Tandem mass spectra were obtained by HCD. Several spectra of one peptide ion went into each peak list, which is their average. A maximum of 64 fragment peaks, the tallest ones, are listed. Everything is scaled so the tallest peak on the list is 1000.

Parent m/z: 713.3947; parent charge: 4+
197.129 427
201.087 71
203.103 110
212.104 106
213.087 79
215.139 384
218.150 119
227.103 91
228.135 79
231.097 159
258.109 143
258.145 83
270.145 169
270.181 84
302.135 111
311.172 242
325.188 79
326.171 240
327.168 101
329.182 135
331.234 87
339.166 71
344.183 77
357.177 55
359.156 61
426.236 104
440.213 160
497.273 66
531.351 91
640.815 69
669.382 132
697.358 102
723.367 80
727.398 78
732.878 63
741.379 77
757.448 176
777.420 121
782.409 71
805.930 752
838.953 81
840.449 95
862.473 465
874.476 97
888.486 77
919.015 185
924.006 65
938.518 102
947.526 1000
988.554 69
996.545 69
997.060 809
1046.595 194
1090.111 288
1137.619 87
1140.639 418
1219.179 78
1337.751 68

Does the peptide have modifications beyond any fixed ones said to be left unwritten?
No modification to report.

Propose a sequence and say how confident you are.
LTEAGVTSVVGLLGTDSISRHPESLLAK, 0.99

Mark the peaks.
y18++ = 947.526, y19++ = 997.060, y15++ = 805.930, y16++ = 862.473, b2-H2O+ = 197.129, y22++ = 1140.639, b2+ = 215.139, y21++ = 1090.111, b3-H2O+ = 326.171, y20++ = 1046.595, y17++ = 919.015, y7+ = 757.448, internal TE = 231.097, internal EAG = 258.109, internal AGVT = 329.182, y12++ = 669.382, y14++ = 777.420, y2+ = 218.150, internal TEA = 302.135, internal TE-CO = 203.103, y18-H2O++ = 938.518, b9-H2O+ = 840.449, y5+ = 531.351, internal PE = 227.103, y3+ = 331.234, internal VGL = 270.181, internal GVT = 258.145, internal AGV = 228.135, internal TE-H2O = 213.087, b3+ = 344.183, b8-H2O+ = 741.379, internal EA = 201.087, y19-NH3++ = 988.554, b11-H2O+ = 996.545, y12+ = 1337.751, internal TEAG = 359.156, internal EAGV = 357.177

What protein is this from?
Isoaspartyl dipeptidase (iadA, P39377), residues 92 to 119.

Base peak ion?
m/z 947.526 is assigned as y18++, that is, the last 18 residues (GLLGTDSISRHPESLLAK), charge 2+.

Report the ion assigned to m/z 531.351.
Assignment for m/z 531.351: y5+, i.e. the last 5 residues (SLLAK), charge 1+.

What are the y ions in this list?
y2, y3, y5, y7, y12, y14, y15, y16, y17, y18, y19, y20, y21 and y22.